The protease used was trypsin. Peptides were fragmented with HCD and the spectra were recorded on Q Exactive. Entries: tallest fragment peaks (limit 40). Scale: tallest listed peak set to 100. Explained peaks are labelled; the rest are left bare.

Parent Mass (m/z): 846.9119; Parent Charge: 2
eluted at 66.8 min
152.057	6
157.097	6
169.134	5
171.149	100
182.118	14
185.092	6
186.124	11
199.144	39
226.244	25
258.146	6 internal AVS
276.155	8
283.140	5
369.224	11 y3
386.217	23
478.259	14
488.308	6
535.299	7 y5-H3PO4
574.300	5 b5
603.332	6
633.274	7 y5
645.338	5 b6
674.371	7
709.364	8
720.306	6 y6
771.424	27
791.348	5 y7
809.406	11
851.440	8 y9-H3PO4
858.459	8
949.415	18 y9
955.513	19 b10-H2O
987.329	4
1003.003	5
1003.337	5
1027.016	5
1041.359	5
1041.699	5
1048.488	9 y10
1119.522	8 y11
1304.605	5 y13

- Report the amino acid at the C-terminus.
  R = arginine.

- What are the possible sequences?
  FLQNAAVSAASPS[+79.9663]PPR
Certainty: fairly high, 95%

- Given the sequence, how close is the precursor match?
  The deviation from the calculated m/z of 846.9089 is +3.5 ppm.

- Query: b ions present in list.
  b5 and b6.

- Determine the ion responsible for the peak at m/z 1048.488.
  The annotation at m/z 1048.488 is y10, which stands for the last 10 residues (VSAASPSPPR), charge 1+.